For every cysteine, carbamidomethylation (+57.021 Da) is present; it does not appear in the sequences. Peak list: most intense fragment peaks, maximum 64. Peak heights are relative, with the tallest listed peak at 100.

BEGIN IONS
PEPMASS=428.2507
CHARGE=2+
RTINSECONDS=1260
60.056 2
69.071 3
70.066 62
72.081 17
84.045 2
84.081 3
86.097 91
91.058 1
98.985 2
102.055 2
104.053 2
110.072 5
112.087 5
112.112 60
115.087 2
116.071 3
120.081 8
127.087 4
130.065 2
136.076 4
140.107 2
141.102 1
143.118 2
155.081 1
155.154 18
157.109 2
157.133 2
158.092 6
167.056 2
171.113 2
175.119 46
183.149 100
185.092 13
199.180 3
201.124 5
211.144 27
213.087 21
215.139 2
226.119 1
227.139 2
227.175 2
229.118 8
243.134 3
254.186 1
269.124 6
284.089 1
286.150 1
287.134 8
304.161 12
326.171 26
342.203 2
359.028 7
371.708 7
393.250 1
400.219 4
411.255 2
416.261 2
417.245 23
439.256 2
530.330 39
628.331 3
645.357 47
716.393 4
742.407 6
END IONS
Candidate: VEPIIER
Chance of being right: 50%
Runners-up: LDLPIER, probability 35%
Observed mass: 854.487 Da
Peak annotations (first sequence): 183.15 int(PI-CO); 86.10 immonium L/I; 70.07 immonium P; 175.12 y1; 530.33 y4; 211.14 int(PI); 326.17 b3; 417.25 y3; 72.08 immonium V; 304.16 y2; 287.13 y2-NH3; 229.12 b2; 158.09 y1-NH3; 112.09 immonium R-NH3; 201.12 a2; 400.22 y3-NH3; 243.13 int(IE); 199.18 int(II-CO); 84.05 immonium E-H2O; 439.26 b4; 102.06 immonium E; 227.18 int(II); 157.11 y1-H2O; 215.14 int(IE-CO); 286.15 y2-H2O

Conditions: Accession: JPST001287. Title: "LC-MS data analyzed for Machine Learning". Biological source: Mus musculus. Method study using machine learning to classify true peptide chromatographic peaks versus noise in LC-MS/MS data. Tryptic digests of a single mouse liver were analysed unlabelled for algorithm training and evaluation, and as a 1:1 mixture of light and heavy dimethyl-labelled peptides for a quantitative test. Proteins were proteolysed with trypsin. Acquired on Q Exactive.